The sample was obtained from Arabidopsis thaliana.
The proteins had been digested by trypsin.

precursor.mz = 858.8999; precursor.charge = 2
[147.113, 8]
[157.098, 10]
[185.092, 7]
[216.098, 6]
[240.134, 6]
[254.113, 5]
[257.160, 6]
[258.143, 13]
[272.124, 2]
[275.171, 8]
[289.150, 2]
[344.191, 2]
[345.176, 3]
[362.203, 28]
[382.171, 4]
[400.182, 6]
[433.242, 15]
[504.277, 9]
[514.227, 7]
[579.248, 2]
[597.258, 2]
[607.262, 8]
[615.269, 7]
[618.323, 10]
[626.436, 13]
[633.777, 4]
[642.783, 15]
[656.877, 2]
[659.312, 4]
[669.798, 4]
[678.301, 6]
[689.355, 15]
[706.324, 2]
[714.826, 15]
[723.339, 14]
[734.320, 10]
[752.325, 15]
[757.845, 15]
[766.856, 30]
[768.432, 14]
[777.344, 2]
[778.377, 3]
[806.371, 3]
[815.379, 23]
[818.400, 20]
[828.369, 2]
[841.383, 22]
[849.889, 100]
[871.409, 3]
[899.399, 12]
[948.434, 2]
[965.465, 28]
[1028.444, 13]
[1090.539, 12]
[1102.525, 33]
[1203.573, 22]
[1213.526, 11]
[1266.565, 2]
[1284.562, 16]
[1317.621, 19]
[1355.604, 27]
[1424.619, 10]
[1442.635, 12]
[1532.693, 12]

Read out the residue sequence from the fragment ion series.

The precursor ion at m/z 858.8999 carries charge 2+, so its neutral mass is 1715.785 Da.

The y ladder begins at 19.018 (water plus a proton) and is read from the C-terminus:
y1 147.113: +128.095 = K
y2 275.171: +128.058 = Q
y3 362.203: +87.032 = S
y4 433.242: +71.039 = A
y5 504.277: +71.035 = A
y6 618.323: +114.046 = N
y7 689.355: +71.032 = A
y8 818.400: +129.045 = E
y9 965.465: +147.065 = F
y10 1102.525: +137.060 = H
y11 1203.573: +101.048 = T
y12 1317.621: +114.048 = N
y14 1532.693: +215.072 = perhaps N + T, or Q + S (order unknown)
End of the y ladder to MH+: 184.10 = perhaps P + S (order unknown)

We read the b series from the N-terminus, starting from a proton (1.007):
b2 185.092: +184.085 = perhaps P + S (order unknown)
b3 272.124: +87.032 = S
b4 400.182: +128.058 = Q
b5 514.227: +114.045 = N
b6 615.269: +101.042 = T
b7 752.325: +137.056 = H
b8 899.399: +147.074 = F
b9 1028.444: +129.045 = E
b11 1213.526: +185.082 = perhaps A + N, or G + Q (order unknown)
b12 1284.562: +71.036 = A
b13 1355.604: +71.042 = A
b14 1442.635: +87.031 = S
Final b -> MH+ less water: 256.15 = perhaps K + Q (order unknown)

That gives {184.085}SQNTHFEANAASQK; these steps do not settle the rest.

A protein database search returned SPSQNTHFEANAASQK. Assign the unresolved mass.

184.085 Da is SP, whose residues add up to 184.085.
The whole peptide comes to 1715.786 Da, against 1715.785 measured.

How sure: 0.99
Assignments:
y1 +K: 147.11
y2 +Q: 275.17
y3 +S: 362.20
y4 +A: 433.24
y5 +A: 504.28
y6 +N: 618.32
y7 +A: 689.36
y8 +E: 818.40
y9 +F: 965.47
y10 +H: 1102.53
y11 +T: 1203.57
y12 +N: 1317.62
y12++: 659.31
y13++ +Q: 723.34
y14 +S: 1532.69
y14++: 766.86
y15++ +P: 815.38
b2 +SP: 185.09
b3 +S: 272.12
b4 +Q: 400.18
b5 +N: 514.23
b6 +T: 615.27
b7 +H: 752.33
b8 +F: 899.40
b9 +E: 1028.44
b11 +AN: 1213.53
b11++: 607.26
b12 +A: 1284.56
b12++: 642.78
b13 +A: 1355.60
b13++: 678.30
b14 +S: 1442.64
y2-H2O: 257.16
y2-NH3: 258.14
y3-H2O: 344.19
y3-NH3: 345.18
y9-NH3: 948.43
y13-NH3++: 714.83
y14-H2O++: 757.85
y15-H2O++: 806.37
b3-H2O: 254.11
b4-H2O: 382.17
b6-H2O: 597.26
b7-H2O: 734.32
b12-H2O++: 633.78
b14-H2O: 1424.62
a2: 157.10
a8: 871.41
parent-H2O++: 849.89
int(SQ): 216.10